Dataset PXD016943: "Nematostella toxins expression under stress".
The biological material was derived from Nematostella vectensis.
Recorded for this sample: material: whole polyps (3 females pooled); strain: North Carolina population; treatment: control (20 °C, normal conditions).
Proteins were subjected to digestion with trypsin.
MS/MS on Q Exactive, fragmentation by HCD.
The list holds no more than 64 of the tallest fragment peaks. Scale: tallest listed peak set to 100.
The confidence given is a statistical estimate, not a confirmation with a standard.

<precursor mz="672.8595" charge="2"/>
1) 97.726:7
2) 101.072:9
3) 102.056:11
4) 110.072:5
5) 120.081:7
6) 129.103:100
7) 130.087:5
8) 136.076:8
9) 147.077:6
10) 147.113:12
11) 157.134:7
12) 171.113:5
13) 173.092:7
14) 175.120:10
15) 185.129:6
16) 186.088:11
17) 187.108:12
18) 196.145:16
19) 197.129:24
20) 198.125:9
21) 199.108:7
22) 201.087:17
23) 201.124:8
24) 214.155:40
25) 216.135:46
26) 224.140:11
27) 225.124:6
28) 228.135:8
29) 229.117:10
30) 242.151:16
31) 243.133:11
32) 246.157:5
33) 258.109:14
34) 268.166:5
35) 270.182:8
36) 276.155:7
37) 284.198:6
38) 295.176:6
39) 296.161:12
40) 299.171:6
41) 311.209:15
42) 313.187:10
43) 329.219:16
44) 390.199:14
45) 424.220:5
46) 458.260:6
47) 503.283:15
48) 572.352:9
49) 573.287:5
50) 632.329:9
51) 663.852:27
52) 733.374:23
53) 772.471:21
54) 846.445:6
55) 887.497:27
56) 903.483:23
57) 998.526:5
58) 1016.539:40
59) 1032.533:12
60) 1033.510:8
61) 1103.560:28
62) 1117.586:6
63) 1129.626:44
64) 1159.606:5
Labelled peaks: 147.113: y1+ +K, 276.155: y2+ +E, 390.199: y3+ +N, 503.283: y4+ +L, 632.329: y5+ +E, 733.374: y6+ +T, 903.483: y8+ +GL, 1103.560: y10+ +AE, 242.151: b2+ +QL, 313.187: b3+ +A, 129.103: y1-H2O+, 130.087: y1-NH3+, 224.140: b2-H2O+, 225.124: b2-NH3+, 295.176: b3-H2O+, 296.161: b3-NH3+, 424.220: b4-H2O+, 101.072: a1+, 214.155: a2+, 663.852: p-H2O++, 258.109: internal AEG, 102.056: imm(E)
Interpretation: QLAEGLTELNEK
Posterior probability: 0.99
Close rivals: none close
PTMs: none; Chemical formula: C57H97N15O22; Theoretical neutral mass: 1343.6933 Da; Share of listed intensity explained: 45%; Cleavages seen: 9 of 11; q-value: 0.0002; From protein: Uncharacterized protein (NEMVEDRAFT_v1g243995, A7SAL8); Residues: 158-169; Organism: Nematostella vectensis; Observed mass: 1343.704 Da; Order not shown by the fragments: Q1-L2, G5-L6
Likely co-fragmented peptide: SKLEDSLNIVAR, charge 2, m/z 672.88; its peaks: 175.120: y1+, 216.135: b2+, 246.157: y2+, 329.219: b3+, 458.260: b4+, 572.352: y5+, 573.287: b5+, 772.471: y7+, 887.497: y8+, 1016.539: y9+, 1129.626: y10+